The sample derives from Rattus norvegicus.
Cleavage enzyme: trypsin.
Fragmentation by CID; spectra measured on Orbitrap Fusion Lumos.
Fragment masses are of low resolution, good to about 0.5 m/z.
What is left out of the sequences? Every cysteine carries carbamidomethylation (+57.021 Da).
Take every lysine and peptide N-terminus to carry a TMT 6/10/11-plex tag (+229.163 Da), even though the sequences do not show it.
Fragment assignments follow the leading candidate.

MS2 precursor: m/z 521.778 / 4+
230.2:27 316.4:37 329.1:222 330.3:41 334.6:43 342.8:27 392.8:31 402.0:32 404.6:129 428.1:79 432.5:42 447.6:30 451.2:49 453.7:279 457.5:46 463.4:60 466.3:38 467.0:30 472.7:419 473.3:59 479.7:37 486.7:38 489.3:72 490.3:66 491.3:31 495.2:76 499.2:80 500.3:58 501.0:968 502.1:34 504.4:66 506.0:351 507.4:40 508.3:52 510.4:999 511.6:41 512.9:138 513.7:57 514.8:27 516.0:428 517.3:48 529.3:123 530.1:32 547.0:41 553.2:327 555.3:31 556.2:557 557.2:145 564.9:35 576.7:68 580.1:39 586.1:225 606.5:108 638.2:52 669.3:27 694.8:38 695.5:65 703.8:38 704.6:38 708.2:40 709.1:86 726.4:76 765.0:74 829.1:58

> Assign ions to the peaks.
329.1 = y(3), 428.1 = y(4), 453.7 = b(8)^3, 472.7 = b(9)^3, 499.2 = y(5), 510.4 = b(10)^3, 516.0 = y(13)^3, 529.3 = b(11)^3, 553.2 = b(12)^3, 556.2 = y(6), 557.2 = y(6)+i, 586.1 = b(13)^3, 606.5 = b(7)^2, 669.3 = y(7), 709.1 = y(12)^2, 726.4 = y(8)

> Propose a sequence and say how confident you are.
GDHEKGEM(ox)GLGAVPGR
Estimated probability: 0.99